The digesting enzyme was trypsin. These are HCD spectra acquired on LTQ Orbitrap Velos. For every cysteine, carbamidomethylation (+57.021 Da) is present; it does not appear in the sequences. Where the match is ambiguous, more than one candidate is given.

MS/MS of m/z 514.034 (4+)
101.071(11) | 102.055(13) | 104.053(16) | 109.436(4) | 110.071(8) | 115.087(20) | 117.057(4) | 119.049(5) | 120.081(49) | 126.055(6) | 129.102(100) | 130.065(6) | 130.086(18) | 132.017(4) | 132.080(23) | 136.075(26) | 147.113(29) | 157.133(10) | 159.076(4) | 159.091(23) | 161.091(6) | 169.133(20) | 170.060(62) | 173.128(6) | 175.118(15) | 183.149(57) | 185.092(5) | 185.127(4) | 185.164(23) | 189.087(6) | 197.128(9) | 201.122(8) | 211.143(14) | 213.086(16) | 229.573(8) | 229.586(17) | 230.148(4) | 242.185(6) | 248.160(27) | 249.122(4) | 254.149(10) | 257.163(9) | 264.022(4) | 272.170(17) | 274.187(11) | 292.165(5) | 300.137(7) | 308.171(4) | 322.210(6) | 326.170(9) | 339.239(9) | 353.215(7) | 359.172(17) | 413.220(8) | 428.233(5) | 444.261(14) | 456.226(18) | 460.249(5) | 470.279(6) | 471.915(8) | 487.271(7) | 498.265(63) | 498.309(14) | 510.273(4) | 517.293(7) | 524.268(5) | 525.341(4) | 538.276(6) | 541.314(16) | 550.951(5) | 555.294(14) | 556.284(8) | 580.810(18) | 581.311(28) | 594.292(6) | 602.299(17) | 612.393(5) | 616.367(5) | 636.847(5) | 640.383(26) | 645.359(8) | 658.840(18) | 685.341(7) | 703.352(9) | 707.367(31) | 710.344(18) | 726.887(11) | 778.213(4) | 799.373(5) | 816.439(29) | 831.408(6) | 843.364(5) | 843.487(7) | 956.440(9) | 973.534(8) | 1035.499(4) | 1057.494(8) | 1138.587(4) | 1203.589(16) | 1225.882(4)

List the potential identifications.
1. LKMAPVPLDDSNRPASLTK [near certain, 99%]

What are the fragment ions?
104.053 -> immonium M, 129.102 -> y1-H2O, 130.086 -> y1-NH3, 147.113 -> y1, 230.148 -> y2-H2O, 242.185 -> b2, 248.160 -> y2, 444.261 -> b4, 471.915 -> y13+++, 487.271 -> y9++, 541.314 -> b5, 602.299 -> y11++, 616.367 -> y6, 640.383 -> b6, 658.840 -> y12++, 707.367 -> y13++, 973.534 -> y9, 1203.589 -> y11

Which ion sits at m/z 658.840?
The ion y12++ accounts for m/z 658.840: the last 12 residues (LDDSNRPASLTK), charge 2+.

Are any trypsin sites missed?
No cut occurred after K2, so the count is 1.

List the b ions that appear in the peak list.
b2, b4, b5 and b6.